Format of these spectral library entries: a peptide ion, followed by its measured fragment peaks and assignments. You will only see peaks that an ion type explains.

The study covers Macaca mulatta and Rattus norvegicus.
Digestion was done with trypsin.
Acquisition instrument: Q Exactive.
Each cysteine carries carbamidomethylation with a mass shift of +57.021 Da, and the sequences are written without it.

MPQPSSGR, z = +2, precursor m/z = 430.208
60.0449 2 immonium S
70.0656 34 immonium P
84.0447 9 immonium Q-NH3
101.0712 23 immonium Q
104.0529 33 immonium M
175.1184 4 y1
198.1234 10 internal PQ-CO
201.1048 7 a2
226.1179 38 internal PQ
229.0988 4 b2
232.1399 2 y2
252.1315 2 y5^2+
307.1558 17 y6-H2O^2+
319.1710 2 y3
356.1745 5 y7-NH3^2+
357.1574 10 b3
364.6868 8 y7^2+
406.2029 8 y4
485.2458 1 y5-H2O
486.2310 4 y5-NH3
503.2555 100 y5
613.3026 1 y6-H2O
614.2897 9 y6-NH3
631.3126 11 y6
728.3639 13 y7
Confidence: 99%

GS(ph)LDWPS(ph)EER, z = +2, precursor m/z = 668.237
102.0550 4 immonium E
159.0908 7 immonium W
175.1183 11 y1
240.1333 15 b3-H3PO4
302.1120 1 internal DW
304.1605 8 y2
355.1595 29 b4-H3PO4
433.2035 1 y3
502.2221 5 y4-H3PO4
541.2388 14 b5-H3PO4
599.2757 100 y5-H3PO4
600.1951 3 y4
697.2468 5 y5
785.3553 21 y6-H3PO4
883.3262 4 y6
900.3799 12 y7-H3PO4
998.3577 3 y7
Confidence: 99%

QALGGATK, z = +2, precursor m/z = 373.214
74.0604 8 immonium T
84.0450 13 immonium Q-NH3
84.0811 21 immonium K-NH3
86.0968 100 immonium L/I
101.0713 11 a1
129.1020 28 y1-H2O
130.0859 16 y1-NH3
147.1124 31 y1
171.1129 2 internal LG
172.1075 9 a2
182.0921 19 b2-H2O
183.0759 7 b2-NH3
186.0865 2 internal GGA
200.1020 3 b2
230.1487 3 y2-H2O
248.1591 17 y2
273.6658 5 y6^2+
287.1345 3 internal GGAT
295.1772 2 b3-H2O
296.1596 6 b3-NH3
319.1946 2 y3
364.2077 36 prec-H2O^2+
376.2173 15 y4
409.2196 10 b5-H2O
410.2016 2 b5-NH3
415.2278 3 y5-H2O
433.2390 76 y5
480.2589 13 b6-H2O
528.3105 2 y6-H2O
546.3250 24 y6
581.2983 2 b7-H2O
617.3544 3 y7
Confidence: 99%

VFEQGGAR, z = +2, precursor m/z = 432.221
72.0813 100 immonium V
84.0447 17 immonium E-H2O
101.0711 11 immonium Q
102.0550 14 immonium E
112.0867 7 immonium R-NH3
120.0807 85 immonium F
129.0653 7 internal GA
158.0923 9 y1-NH3
175.1185 43 y1
219.1485 73 a2
247.1438 20 b2
249.1225 7 internal FE-CO
277.1181 9 internal FE
303.1758 5 y3
360.1975 30 y4
471.2307 11 y5-NH3
488.2566 35 y5
599.2861 10 y6-H2O
600.2784 5 b6-H2O
617.2976 66 y6
764.3657 22 y7
Confidence: 99%

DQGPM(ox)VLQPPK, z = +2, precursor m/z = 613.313
86.0967 79 immonium L/I
88.0396 8 a1
101.0711 16 immonium Q
129.1021 62 y1-H2O
130.0860 7 y1-NH3
147.1130 23 y1
226.1539 6 y2-H2O
227.0653 5 b2-NH3
244.0924 15 b2
244.1642 26 y2
301.1133 16 b3
341.2180 100 y3
463.2593 6 y8^2+
481.2042 15 b5-CH4SO
582.3607 5 y5
681.4261 12 y6
925.5037 6 y8
982.5261 12 y9
Confidence: 99%